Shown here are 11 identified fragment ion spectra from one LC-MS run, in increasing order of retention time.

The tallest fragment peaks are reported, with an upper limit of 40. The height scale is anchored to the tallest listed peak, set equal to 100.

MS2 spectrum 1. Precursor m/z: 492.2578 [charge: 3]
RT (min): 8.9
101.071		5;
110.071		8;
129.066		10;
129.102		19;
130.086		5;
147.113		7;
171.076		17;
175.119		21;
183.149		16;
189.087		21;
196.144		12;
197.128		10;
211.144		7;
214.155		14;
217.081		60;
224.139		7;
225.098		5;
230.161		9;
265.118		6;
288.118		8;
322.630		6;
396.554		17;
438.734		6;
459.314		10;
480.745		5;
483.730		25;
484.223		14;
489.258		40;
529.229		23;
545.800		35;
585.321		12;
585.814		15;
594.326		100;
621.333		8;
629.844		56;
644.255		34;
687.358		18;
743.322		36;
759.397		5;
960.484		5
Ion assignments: y1 = 175.119, y3 = 459.314, y3++ = 230.161, y7++ = 438.734, y8++ = 489.258, y9++ = 545.800, y10++ = 594.326, y10+++ = 396.554, y11++ = 629.844, y12++ = 687.358, b2 = 217.081, b3 = 288.118, y8-NH3 = 960.484, y8-NH3++ = 480.745, y10-H2O++ = 585.321, y10-NH3++ = 585.814, y11-NH3++ = 621.333, a2 = 189.087, internal PL-CO = 183.149, internal PL = 211.144
Interpretation: TDAPLTTSNDKRR [0.99]
Explained intensity: 63% | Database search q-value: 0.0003 | Protein: PDZ domain-containing protein 2 (PDZD2, O15018) | Protein's organism: Homo sapiens | Residues the ladder does not order: T7-D10, K11-R12

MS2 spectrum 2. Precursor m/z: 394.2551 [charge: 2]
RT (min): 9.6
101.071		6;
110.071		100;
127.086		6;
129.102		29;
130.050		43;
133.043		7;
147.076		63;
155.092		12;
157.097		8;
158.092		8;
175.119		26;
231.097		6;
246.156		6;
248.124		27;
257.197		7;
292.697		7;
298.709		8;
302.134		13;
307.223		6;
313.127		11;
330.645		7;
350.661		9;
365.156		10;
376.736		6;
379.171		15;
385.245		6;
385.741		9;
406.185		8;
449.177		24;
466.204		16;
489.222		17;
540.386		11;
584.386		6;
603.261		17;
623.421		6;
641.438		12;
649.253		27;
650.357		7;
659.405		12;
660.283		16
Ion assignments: y1 = 147.076, y2 = 248.124, y6 = 659.405, b2 = 257.197, b5 = 540.386, b6 = 641.438, y1-NH3 = 130.050, y2-NH3 = 231.097, b6-H2O = 623.421, prec-NH3++ = 385.741, internal LGLT = 385.245, imm. Q = 101.071
Interpretation: KKLGLTQ [0.98]
Explained intensity: 33% | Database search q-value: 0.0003 | Protein: Solute carrier family 25 member 3 (SLC25A3, Q00325) | Protein's organism: Homo sapiens | Residues the ladder does not order: L3-L5

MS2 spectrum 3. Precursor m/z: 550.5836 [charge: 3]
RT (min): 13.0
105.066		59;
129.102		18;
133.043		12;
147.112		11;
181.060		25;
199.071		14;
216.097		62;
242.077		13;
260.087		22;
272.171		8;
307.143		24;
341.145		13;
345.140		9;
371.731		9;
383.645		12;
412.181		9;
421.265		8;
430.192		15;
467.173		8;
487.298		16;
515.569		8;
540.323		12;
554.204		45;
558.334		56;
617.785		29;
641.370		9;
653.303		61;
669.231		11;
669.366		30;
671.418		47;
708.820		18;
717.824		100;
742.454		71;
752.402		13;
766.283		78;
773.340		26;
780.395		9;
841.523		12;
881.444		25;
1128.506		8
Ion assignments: y1 = 147.112, y2 = 307.143, y3 = 467.173, y4 = 554.204, y5 = 669.231, y6 = 766.283, y6++ = 383.645, y11++ = 617.785, y12++ = 653.303, y13++ = 717.824, b2 = 216.097, b3 = 345.140, y1-H2O = 129.102, y13-H2O++ = 708.820, y14-NH3++ = 773.340, b2-NH3 = 199.071, imm. C(cam) = 133.043
Interpretation: SQEAGGRVVPDSC(cam)C(cam)K [0.99]
Explained intensity: 52% | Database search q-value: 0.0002 | Protein: CD151 antigen (CD151, P48509) | Protein's organism: Homo sapiens | Residues the ladder does not order: S1-Q2, G5-V9
Probably mixed in: DGSVAIASKPR (2+, m/z 550.81): b3 = 260.087, y2 = 272.171, b5 = 430.192, y4 = 487.298, y5 = 558.334, y6 = 671.418, y7 = 742.454, y8 = 841.523

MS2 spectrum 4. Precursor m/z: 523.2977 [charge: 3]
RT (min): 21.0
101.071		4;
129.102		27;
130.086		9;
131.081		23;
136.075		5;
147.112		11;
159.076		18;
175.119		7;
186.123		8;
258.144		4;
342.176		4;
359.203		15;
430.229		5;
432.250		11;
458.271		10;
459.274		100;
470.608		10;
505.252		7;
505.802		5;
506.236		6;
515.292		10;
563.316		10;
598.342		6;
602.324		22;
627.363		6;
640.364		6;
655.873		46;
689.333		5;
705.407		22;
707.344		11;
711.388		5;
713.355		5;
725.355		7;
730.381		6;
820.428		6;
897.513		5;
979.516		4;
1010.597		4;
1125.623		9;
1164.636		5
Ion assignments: y1 = 147.112, y4 = 430.229, y6 = 640.364, y8 = 897.513, y9 = 1010.597, y9++ = 505.802, y10 = 1125.623, y10++ = 563.316, y11++ = 627.363, y12++ = 655.873, y13++ = 705.407, y13+++ = 470.608, b2 = 159.076, b3 = 258.144, b12++ = 598.342, b14++ = 711.388, y1-H2O = 129.102, y1-NH3 = 130.086, a2 = 131.081
Interpretation: SAVGKDLTRPLGPEK [0.99]
Explained intensity: 47% | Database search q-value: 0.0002 | Protein: Transforming acidic coiled-coil-containing protein 2 (TACC2, O95359) | Protein's organism: Homo sapiens | Residues the ladder does not order: S1-A2, T8-R9, P10-L11, P13-E14

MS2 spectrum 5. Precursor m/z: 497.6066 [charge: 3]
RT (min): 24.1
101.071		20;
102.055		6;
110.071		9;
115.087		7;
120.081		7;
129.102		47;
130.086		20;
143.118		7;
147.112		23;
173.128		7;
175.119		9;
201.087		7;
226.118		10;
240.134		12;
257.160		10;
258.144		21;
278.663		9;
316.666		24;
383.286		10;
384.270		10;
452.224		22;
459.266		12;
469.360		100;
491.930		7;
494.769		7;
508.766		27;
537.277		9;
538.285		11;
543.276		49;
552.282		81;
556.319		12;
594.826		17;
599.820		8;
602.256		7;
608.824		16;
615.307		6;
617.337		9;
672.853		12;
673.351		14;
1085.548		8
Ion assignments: y1 = 147.112, b5++ = 316.666, b8++ = 452.224, b9++ = 508.766, b10++ = 552.282, b11++ = 608.824, b12++ = 672.853, y1-H2O = 129.102, y1-NH3 = 130.086, y2-H2O = 257.160, y2-NH3 = 258.144, b10-H2O = 1085.548, b10-H2O++ = 543.276, b11-H2O++ = 599.820, prec-NH3+++ = 491.930, internal EA = 201.087, imm. Q = 101.071, imm. E = 102.055, imm. F = 120.081, b12++ 13C = 673.351
Interpretation: GRRFDEAALSIQK [0.99]
Explained intensity: 60% | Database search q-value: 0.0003 | Protein: Gamma-soluble NSF attachment protein (NAPG, Q99747) | Protein's organism: Homo sapiens | Residues the ladder does not order: G1-D5, E6-A8

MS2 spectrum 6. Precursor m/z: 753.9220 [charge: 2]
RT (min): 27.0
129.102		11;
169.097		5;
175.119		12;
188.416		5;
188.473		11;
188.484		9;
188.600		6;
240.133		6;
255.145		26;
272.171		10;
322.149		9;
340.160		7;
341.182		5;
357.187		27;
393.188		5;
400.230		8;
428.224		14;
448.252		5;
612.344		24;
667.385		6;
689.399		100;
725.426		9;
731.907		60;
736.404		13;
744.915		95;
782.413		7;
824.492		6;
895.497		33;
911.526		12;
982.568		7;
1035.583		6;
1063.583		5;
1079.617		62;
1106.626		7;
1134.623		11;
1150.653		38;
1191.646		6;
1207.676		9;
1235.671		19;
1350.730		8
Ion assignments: y1 = 175.119, y2 = 272.171, y6 = 612.344, y7 = 725.426, y8 = 824.492, y9 = 911.526, y10 = 982.568, y11 = 1079.617, y12 = 1150.653, y14++ = 689.399, b3 = 357.187, b4 = 428.224, b8 = 782.413, b9 = 895.497, b9++ = 448.252, b11 = 1063.583, b12 = 1134.623, b13 = 1235.671, y2-NH3 = 255.145, b3-NH3 = 340.160, a4 = 400.230, a12 = 1106.626, a13 = 1207.676, prec-H2O++ = 744.915, internal AP = 169.097, internal APA = 240.133, internal PAAT = 341.182
Interpretation: EARAPASVLPAATPR [0.99]
Explained intensity: 79% | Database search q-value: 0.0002 | Protein: cAMP-dependent protein kinase type II-alpha regulatory subunit (PRKAR2A, P13861) | Protein's organism: Homo sapiens | Residues the ladder does not order: A2-R3, P10-A11

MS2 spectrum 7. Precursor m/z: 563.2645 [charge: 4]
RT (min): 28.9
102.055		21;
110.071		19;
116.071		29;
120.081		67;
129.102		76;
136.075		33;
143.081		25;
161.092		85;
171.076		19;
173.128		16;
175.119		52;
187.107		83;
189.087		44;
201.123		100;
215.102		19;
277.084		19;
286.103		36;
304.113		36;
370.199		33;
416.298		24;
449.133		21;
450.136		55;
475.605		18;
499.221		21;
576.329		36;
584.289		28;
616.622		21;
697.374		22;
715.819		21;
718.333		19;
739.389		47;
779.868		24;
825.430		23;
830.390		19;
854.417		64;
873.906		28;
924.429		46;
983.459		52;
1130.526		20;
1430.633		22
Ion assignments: y1 = 175.119, y3 = 416.298, y4 = 576.329, y5 = 739.389, y5++ = 370.199, y6 = 854.417, y7 = 983.459, y8 = 1130.526, y11 = 1430.633, y11++ = 715.819, y12++ = 779.868, y13++ = 830.390, y14++ = 873.906, y15++ = 924.429, y15+++ = 616.622, b2 = 189.087, b3 = 304.113, b2-H2O = 171.076, b3-H2O = 286.103, a2 = 161.092, internal VT-CO = 173.128, internal DV-CO = 187.107, internal VT = 201.123, internal DV = 215.102, imm. E = 102.055, imm. F = 120.081, imm. Y = 136.075
Interpretation: TSDVTSTKGNEFEDYC(cam)LKR [0.99]
Explained intensity: 74% | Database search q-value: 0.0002 | Protein: Probable ATP-dependent RNA helicase DDX6 (DDX6, P26196) | Protein's organism: Homo sapiens | Residues the ladder does not order: T1-S2, G9-E11, L17-K18

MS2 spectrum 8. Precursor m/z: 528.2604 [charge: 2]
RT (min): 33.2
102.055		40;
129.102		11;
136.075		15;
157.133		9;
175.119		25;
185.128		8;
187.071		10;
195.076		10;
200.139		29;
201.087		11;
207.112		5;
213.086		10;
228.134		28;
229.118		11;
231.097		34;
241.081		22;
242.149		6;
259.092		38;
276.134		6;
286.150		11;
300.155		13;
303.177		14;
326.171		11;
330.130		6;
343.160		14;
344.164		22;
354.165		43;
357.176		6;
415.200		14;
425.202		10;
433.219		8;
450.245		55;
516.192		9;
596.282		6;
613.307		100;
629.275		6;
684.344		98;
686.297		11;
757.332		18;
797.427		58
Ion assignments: y1 = 175.119, y2 = 303.177, y3 = 450.245, y4 = 613.307, y5 = 684.344, y6 = 797.427, b2 = 259.092, y2-NH3 = 286.150, y3-NH3 = 433.219, y4-NH3 = 596.282, b2-H2O = 241.081, b3-H2O = 354.165, b4-H2O = 425.202, a1 = 102.055, a2 = 231.097, internal LA-CO = 157.133, internal LA = 185.128, internal FQ = 276.134, imm. Y = 136.075
Interpretation: EELAYFQR [0.99]
Explained intensity: 70% | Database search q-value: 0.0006 | Protein: Rab-interacting lysosomal protein (RILP, Q96NA2) | Protein's organism: Homo sapiens | Residues the ladder does not order: none

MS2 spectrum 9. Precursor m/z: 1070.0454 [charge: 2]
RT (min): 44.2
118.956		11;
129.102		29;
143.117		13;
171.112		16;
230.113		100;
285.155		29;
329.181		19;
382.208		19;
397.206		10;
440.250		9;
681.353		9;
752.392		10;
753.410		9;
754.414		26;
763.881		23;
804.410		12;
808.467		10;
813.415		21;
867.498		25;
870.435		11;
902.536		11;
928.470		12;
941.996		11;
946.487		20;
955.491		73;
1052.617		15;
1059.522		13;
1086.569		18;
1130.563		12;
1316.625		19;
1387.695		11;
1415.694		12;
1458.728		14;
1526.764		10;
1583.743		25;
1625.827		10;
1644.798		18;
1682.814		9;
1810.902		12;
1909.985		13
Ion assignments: y2 = 230.113, y3 = 329.181, y9 = 1086.569, y12 = 1387.695, y13 = 1458.728, y15 = 1644.798, b2 = 171.112, b3 = 285.155, b4 = 382.208, b7 = 681.353, b8 = 752.392, b15 = 1583.743, b16 = 1682.814, b17 = 1810.902, b18 = 1909.985, b18++ = 955.491, y4-NH3 = 440.250, y7-NH3 = 753.410, y16-H2O++ = 870.435, b18-H2O++ = 946.487, a2 = 143.117, internal PLGE = 397.206
Interpretation: AVNPLGEASVDC(cam)RVDVKVPN [0.99]
Explained intensity: 62% | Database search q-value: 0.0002 | Protein: Myosin-binding protein H-like (MYBPHL, A2RUH7) | Protein's organism: Homo sapiens | Residues the ladder does not order: A1-V2, G6-E7, S9-D11, C12-D15, P19-N20

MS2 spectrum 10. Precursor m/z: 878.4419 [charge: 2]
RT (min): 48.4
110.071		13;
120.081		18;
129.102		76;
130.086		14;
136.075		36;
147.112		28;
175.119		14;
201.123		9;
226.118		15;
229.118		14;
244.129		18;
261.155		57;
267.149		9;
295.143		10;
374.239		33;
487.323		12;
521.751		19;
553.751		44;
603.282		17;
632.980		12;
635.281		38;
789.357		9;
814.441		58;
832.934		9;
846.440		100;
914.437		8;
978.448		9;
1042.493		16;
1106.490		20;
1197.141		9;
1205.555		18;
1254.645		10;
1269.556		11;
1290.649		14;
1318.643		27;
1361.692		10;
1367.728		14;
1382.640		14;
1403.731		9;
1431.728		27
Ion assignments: y1 = 147.112, y2 = 261.155, y3 = 374.239, y4 = 487.323, b9 = 1106.490, b9++ = 553.751, b10 = 1269.556, b10++ = 635.281, b11 = 1382.640, y1-H2O = 129.102, y1-NH3 = 130.086, y2-NH3 = 244.129, b8-CH4SO = 914.437, b9-CH4SO = 1042.493, b10-CH4SO = 1205.555, b11-CH4SO = 1318.643, b12-CH4SO = 1431.728, prec-CH4SO++ = 846.440, imm. Y = 136.075
Interpretation: M(ox)M(ox)ALDREVQYLLNK [0.90]
Explained intensity: 67% | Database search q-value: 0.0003 | Protein: Hypoxia up-regulated protein 1 (HYOU1, Q9Y4L1) | Protein's organism: Homo sapiens | Residues the ladder does not order: M1-Q9

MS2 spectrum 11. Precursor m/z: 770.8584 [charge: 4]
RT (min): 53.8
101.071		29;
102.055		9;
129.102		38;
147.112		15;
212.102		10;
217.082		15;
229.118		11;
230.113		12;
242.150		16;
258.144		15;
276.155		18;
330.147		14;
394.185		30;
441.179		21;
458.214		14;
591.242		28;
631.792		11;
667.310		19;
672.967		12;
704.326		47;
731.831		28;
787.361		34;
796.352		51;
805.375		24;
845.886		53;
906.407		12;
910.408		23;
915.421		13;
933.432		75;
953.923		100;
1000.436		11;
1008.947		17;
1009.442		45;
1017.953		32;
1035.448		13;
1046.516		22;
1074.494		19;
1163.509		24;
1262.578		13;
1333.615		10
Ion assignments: y1 = 147.112, y2 = 276.155, y7 = 906.407, y8 = 1035.448, y9 = 1163.509, y10 = 1262.578, y10++ = 631.792, y11 = 1333.615, y11++ = 667.310, y12++ = 731.831, y13++ = 796.352, y14++ = 845.886, y15++ = 910.408, y16++ = 953.923, y17++ = 1017.953, y18++ = 1074.494, b5 = 591.242, b6 = 704.326, b7 = 805.375, b8 = 933.432, b9 = 1046.516, y1-H2O = 129.102, y2-H2O = 258.144, y17-H2O++ = 1008.947, y17-NH3++ = 1009.442, b7-H2O = 787.361, b7-H2O++ = 394.185, b8-H2O = 915.421, internal TQ-H2O = 212.102, internal ES = 217.082, internal DL = 229.118, internal TQ = 230.113, internal QL = 242.150, imm. Q = 101.071, imm. E = 102.055
Interpretation: KMESDLTQLQSEVEEAVQEC(cam)RNAEEK [0.99]
Explained intensity: 93% | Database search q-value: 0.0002 | Protein: Myosin-6 (MYH6, P13533) | Protein's organism: Homo sapiens | Residues the ladder does not order: K1-D5, C20-E24

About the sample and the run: Species sampled: Homo sapiens. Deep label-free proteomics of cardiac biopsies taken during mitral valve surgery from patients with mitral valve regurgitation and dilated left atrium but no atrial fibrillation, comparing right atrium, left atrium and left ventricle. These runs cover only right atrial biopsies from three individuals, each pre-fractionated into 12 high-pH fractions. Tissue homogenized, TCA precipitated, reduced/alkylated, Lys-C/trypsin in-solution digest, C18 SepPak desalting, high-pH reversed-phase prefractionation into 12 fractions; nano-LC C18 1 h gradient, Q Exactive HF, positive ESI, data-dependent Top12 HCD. Sample conditions: material: right atrium biopsy; clinical group: mitral valve regurgitation; fraction: 12. The peptides come from proteins digested with trypsin. Acquired with HCD fragmentation.